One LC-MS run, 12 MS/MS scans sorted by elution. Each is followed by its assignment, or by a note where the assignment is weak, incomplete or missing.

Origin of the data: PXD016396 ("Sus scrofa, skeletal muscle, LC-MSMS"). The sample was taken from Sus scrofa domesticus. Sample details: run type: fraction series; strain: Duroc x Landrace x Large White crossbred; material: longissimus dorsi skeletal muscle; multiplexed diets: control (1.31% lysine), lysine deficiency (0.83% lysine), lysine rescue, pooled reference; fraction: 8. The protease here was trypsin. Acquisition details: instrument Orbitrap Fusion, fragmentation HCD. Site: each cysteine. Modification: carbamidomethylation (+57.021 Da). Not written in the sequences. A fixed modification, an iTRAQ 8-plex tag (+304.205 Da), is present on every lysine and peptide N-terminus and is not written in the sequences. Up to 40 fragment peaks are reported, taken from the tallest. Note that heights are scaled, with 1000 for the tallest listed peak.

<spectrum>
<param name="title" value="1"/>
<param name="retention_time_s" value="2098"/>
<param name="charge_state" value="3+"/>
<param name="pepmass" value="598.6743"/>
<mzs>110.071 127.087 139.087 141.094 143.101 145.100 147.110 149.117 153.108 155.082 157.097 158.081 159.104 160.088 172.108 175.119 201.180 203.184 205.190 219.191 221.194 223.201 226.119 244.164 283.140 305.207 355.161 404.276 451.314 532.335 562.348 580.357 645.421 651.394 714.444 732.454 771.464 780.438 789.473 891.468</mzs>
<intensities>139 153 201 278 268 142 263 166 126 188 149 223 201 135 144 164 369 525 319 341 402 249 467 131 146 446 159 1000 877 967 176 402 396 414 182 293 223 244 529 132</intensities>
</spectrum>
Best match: VQLSGPQEAEK - 99%
Modifications: only the fixed ones; Formula: C64[13C]14H132N20[15N]2O25; Residues whose order the peaks leave open: P6-Q7
Peak annotations: {"int GP-CO": 127.087, "int GP": 155.082, "int PQ": 226.119, "int GPQ": 283.140, "int PQE": 355.161, "b1": 404.276, "y1": 451.314, "b2": 532.335, "y2-H2O": 562.348, "y2": 580.357, "b3": 645.421, "y3": 651.394, "b4-H2O": 714.444, "b4": 732.454, "b5-H2O": 771.464, "y4": 780.438, "b5": 789.473, "y5-NH3": 891.468}

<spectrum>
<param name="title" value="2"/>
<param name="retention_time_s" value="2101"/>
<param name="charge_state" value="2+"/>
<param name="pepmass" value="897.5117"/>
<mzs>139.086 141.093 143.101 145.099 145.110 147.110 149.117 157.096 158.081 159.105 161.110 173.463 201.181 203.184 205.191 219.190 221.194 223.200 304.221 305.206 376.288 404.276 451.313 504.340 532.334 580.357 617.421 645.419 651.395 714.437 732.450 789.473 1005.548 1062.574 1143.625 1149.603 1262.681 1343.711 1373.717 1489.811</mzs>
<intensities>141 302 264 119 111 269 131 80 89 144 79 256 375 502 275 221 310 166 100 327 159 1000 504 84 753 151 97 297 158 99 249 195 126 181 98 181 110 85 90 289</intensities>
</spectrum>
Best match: VQLSGPQEAEK - 99%
Modifications: only the fixed ones; Formula: C64[13C]14H132N20[15N]2O25; Residues whose order the peaks leave open: P6-E8
Peak annotations: {"a1": 376.288, "b1": 404.276, "y1": 451.313, "a2": 504.340, "b2": 532.334, "y2": 580.357, "a3": 617.421, "b3": 645.419, "y3": 651.395, "b4-H2O": 714.437, "b4": 732.450, "b5": 789.473, "y6": 1005.548, "y7": 1062.574, "b8": 1143.625, "y8": 1149.603, "y9": 1262.681, "b10": 1343.711, "y10-NH3": 1373.717}

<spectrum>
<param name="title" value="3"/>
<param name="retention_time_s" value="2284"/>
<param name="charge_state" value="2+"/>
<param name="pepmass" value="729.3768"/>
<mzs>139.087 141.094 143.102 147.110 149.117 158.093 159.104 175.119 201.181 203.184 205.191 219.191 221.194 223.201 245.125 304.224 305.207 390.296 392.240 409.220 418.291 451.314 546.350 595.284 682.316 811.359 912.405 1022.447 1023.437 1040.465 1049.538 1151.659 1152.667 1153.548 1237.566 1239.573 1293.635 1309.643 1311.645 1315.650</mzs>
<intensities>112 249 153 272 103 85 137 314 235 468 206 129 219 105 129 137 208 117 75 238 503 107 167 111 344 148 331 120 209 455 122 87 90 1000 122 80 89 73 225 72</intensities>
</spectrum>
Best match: LQTESGEFSR - 99%
Modifications: only the fixed ones; Formula: C55[13C]7H100N17[15N]O22; Residues whose order the peaks leave open: G6-E7, F8-S9
Peak annotations: {"y1-NH3": 158.093, "y1": 175.119, "y2-NH3": 245.125, "y3": 409.220, "b2": 546.350, "y5": 595.284, "y6": 682.316, "y7": 811.359, "y8": 912.405, "y9-H2O": 1022.447, "y9-NH3": 1023.437, "y9": 1040.465, "b7": 1049.538}

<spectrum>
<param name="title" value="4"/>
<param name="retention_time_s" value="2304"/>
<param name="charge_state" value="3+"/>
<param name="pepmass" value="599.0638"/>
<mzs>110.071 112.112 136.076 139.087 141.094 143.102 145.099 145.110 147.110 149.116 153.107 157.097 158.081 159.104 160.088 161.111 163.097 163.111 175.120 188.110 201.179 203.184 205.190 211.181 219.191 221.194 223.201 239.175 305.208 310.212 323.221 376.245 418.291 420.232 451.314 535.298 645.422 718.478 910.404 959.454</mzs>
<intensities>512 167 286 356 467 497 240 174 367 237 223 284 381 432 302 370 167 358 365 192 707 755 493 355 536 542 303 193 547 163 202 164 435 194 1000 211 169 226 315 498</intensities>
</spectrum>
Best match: ILNKPGLK - 90%
Modifications: only the fixed ones; Formula: C62[13C]21H147N20[15N]3O19; Residues whose order the peaks leave open: L2-N3, P5-L7
Peak annotations: {"b1": 418.291, "y1": 451.314, "b3": 645.422, "y4": 718.478}

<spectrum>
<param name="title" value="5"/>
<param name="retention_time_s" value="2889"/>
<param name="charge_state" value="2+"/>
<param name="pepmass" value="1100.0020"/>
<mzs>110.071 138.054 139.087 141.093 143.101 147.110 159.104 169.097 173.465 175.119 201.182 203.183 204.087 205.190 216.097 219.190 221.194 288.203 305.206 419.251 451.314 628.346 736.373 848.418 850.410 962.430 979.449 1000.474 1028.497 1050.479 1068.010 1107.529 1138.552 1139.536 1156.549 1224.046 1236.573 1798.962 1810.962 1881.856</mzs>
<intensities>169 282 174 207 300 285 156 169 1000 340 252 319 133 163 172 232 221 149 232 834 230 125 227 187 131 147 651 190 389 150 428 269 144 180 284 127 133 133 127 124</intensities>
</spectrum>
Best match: NTSEQDQPM[Oxidation]GGWEMIR - 45%; NTSEQDQPMGGWEM[Oxidation]IR - 30%; something unlisted - 25%
Positional isomers that this scan does not fully resolve.
Peak annotations (best match): {"y1": 175.119, "y2": 288.203, "b1": 419.251, "b4": 736.373, "y7": 848.418, "b6-NH3": 962.430, "b6": 979.449, "y9-CH4SO": 1028.497, "prec-CH4SO 2+": 1068.010, "b7": 1107.529}

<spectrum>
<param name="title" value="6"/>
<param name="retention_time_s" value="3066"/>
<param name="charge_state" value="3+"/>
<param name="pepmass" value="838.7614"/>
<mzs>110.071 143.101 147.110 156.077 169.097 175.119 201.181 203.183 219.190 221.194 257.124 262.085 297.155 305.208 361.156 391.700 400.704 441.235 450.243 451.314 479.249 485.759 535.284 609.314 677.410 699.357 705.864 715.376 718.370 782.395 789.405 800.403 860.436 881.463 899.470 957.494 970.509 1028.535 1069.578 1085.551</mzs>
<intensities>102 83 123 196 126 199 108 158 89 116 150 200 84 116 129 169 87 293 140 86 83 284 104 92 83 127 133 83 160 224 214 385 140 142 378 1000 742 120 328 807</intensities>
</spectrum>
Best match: SGSYTVAVM[Oxidation]NVGAPAAGMNAAVR - 99%
Modifications: oxidation on M9; Formula: C99[13C]7H176N31[15N]O34S2; Residues whose order the peaks leave open: S1-Y4, M9-V11, G17-V22
Peak annotations: {"int AP": 169.097, "y1": 175.119, "int NAA": 257.124, "int M[Oxidation]N": 262.085, "int GAPA": 297.155, "int VM[Oxidation]N": 361.156, "y10 2+": 479.249, "b4": 699.357, "y7": 718.370, "b5-H2O": 782.395, "y8": 789.405, "b5": 800.403, "y9": 860.436, "b6-H2O": 881.463, "b6": 899.470, "y10": 957.494, "b7": 970.509, "y11": 1028.535, "b8": 1069.578, "y12": 1085.551}

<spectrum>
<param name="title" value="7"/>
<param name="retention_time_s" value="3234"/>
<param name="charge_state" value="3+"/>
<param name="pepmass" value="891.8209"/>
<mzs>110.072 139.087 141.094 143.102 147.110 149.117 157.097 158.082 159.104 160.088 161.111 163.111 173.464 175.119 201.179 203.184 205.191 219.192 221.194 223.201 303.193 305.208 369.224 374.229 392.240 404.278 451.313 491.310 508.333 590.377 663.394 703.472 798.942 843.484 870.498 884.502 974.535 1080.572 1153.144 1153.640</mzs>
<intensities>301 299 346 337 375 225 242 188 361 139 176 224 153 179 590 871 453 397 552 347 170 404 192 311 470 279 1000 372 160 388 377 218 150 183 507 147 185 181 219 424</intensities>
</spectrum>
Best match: SVVLMSHLGRPDGIPM[Oxidation]PDK - 85%; something unlisted - 15%
Modifications: oxidation on M16; Formula: C103[13C]14H197N31[15N]2O33S2; Residues whose order the peaks leave open: M5-D12, G13-M16, P17-D18
Peak annotations: {"imm(H)": 110.072, "whole tag": 305.208, "b1": 392.240, "y1": 451.313, "b2": 491.310, "b3": 590.377, "y3": 663.394, "b4": 703.472, "b12 2+": 798.942, "y5-CH4SO": 843.484}

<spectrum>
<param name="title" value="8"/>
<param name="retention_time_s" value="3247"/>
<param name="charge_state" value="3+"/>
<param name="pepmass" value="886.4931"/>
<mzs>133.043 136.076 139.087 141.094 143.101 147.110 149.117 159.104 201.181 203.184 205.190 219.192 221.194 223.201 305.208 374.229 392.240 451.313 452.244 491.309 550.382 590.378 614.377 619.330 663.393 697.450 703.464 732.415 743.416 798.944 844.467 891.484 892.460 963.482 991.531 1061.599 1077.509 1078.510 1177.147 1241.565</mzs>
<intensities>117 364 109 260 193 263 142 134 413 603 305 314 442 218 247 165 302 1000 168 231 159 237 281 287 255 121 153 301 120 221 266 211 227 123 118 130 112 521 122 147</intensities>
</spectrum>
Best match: SVVLMSHLGRPDGIPMPDK - 90%
Modifications: only the fixed ones; Formula: C103[13C]14H197N31[15N]2O32S2; Residues whose order the peaks leave open: M5-D12, G13-I14, P15-M16, P17-D18
Peak annotations: {"whole tag": 305.208, "b1": 392.240, "y1": 451.313, "b2": 491.309, "b3": 590.378, "y3": 663.393, "b4": 703.464, "b11-H2O 2+": 732.415, "b12 2+": 798.944, "y5": 891.484, "y7": 1061.599}

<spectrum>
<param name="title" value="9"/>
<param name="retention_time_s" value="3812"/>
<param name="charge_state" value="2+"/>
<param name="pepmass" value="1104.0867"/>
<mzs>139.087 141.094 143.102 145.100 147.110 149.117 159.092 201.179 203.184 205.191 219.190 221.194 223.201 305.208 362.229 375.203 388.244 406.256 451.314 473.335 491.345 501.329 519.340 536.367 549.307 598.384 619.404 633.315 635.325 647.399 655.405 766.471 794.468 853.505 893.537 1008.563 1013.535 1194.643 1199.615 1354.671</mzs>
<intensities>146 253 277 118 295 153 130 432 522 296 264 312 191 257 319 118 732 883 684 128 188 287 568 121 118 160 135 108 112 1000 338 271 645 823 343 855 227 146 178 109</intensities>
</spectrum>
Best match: TIQFVDWCPTGFK - 99%
Modifications: only the fixed ones; Formula: C89[13C]14H155N23[15N]2O26S; Residues whose order the peaks leave open: P9-T10
Peak annotations: {"imm(W)": 159.092, "int QFV": 375.203, "b1": 406.256, "y1": 451.314, "a2": 491.345, "b2-H2O": 501.329, "b2": 519.340, "y2": 598.384, "a3": 619.404, "b3": 647.399, "y3": 655.405, "a4": 766.471, "b4": 794.468, "y5": 853.505, "b5": 893.537, "b6": 1008.563, "y6": 1013.535, "b7": 1194.643, "y7": 1199.615, "b8": 1354.671}

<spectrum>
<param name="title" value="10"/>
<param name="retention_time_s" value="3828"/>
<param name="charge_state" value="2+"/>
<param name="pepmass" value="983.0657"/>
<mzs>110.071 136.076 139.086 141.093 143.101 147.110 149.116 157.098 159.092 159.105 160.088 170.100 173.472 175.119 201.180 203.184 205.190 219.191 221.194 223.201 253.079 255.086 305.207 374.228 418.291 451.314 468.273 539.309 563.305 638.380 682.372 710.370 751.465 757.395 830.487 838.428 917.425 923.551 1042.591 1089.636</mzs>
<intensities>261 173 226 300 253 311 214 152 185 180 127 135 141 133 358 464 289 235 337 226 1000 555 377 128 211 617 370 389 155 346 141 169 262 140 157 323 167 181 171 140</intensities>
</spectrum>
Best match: YAVLYQPLFDK - 99%
Modifications: only the fixed ones; Formula: C81[13C]14H145N19[15N]2O23; Residues whose order the peaks leave open: Y5-Q6, P7-D10
Peak annotations: {"imm(Y)": 136.076, "y1": 451.314, "b1": 468.273, "b2": 539.309, "b3": 638.380, "b4": 751.465, "y5": 923.551, "b6": 1042.591}

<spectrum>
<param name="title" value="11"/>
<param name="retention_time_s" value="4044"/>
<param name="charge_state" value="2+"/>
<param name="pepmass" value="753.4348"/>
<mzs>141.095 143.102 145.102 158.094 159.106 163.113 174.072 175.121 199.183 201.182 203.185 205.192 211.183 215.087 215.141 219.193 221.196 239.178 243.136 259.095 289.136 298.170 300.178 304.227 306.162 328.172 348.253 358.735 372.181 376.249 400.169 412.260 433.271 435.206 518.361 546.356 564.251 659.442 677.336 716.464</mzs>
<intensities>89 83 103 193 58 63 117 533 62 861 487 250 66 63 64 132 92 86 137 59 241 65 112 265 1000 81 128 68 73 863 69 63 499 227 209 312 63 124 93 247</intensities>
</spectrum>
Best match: AGLLGLLEEMR - 99%
Modifications: only the fixed ones; Formula: C59[13C]7H116N17[15N]O19S; Residues whose order the peaks leave open: none
Peak annotations: {"y1-NH3": 158.094, "y1": 175.121, "int LE-CO": 215.141, "int LE": 243.136, "int EE": 259.095, "y2-NH3": 289.136, "y2": 306.162, "a1": 348.253, "int LEE": 372.181, "b1": 376.249, "b2": 433.271, "y3": 435.206, "a3": 518.361, "b3": 546.356, "y4": 564.251, "b4": 659.442, "y5": 677.336, "b5": 716.464}

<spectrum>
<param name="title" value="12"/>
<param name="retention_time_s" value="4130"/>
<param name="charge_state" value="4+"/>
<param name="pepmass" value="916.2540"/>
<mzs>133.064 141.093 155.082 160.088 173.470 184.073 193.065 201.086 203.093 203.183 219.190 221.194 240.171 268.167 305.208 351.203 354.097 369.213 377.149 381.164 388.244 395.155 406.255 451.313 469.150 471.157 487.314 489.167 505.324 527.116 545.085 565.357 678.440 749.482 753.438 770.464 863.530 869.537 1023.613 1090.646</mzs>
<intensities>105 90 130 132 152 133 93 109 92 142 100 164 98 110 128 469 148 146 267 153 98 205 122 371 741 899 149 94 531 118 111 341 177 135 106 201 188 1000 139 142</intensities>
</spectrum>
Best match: TVPPAVPGITFLSGGQSEEEASINLNAINK - 90%
Modifications: only the fixed ones; Formula: C148[13C]14H265N41[15N]2O52; Residues whose order the peaks leave open: P3-A5, P7-G8, I9-I23, N24-L25
Peak annotations: {"whole tag": 305.208, "int PGIT": 369.213, "b1": 406.255, "y1": 451.313, "b2-H2O": 487.314, "b2": 505.324, "y2": 565.357, "y3": 678.440, "y4": 749.482, "b5": 770.464, "y5": 863.530, "b6": 869.537, "b8": 1023.613, "y7": 1090.646}